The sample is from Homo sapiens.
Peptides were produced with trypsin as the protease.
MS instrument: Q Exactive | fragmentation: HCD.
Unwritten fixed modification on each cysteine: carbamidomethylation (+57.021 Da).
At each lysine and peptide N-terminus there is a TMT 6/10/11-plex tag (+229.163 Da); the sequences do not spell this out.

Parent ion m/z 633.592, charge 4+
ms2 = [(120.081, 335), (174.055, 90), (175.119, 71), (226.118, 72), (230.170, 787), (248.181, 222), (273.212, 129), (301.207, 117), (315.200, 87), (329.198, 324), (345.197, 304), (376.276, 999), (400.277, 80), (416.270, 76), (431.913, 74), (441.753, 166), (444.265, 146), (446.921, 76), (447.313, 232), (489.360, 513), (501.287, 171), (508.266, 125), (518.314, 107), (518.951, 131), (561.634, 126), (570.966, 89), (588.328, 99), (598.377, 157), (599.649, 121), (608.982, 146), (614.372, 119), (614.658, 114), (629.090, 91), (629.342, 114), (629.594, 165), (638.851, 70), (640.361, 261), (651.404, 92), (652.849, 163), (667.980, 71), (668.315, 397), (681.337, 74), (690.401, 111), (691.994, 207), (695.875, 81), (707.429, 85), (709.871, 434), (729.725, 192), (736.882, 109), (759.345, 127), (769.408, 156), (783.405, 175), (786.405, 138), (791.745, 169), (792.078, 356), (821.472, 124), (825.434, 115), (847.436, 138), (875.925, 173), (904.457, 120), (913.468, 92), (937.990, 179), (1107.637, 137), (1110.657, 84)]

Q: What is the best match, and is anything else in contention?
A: DVGRPQPGRENFQNW[Dioxidation]LK - very likely

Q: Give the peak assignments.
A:
376.28  y1
230.17  tag ion
489.36  y2
709.87  b11-NH3^2
120.08  imm. F
329.20  b4^2
345.20  b1
640.36  b4-NH3
729.73  y16^3
937.99  y13^2
783.41  b12-NH3^2
501.29  b3
441.75  b6^2
629.59  precursor-NH3^4 iso1
652.85  b10-NH3^2
608.98  b14^3
444.27  b2
847.44  b13-NH3^2
821.47  y4
904.46  b14-NH3^2
825.43  y11^2
629.34  precursor-NH3^4
690.40  y3-NH3
588.33  b9-NH3^2
629.09  precursor-H2O^4
570.97  b13^3
707.43  y3
416.27  a2
226.12  int(PQ)

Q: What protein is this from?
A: Transgelin-2 (TAGLN2, P37802), residues 41 to 57.

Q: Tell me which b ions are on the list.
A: b1, b2, b3, b4, b6, b13 and b14.

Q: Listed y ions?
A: y1, y2, y3, y4, y11, y13 and y16.

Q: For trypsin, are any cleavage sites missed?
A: Missed cleavages: 1; C-terminal to R9.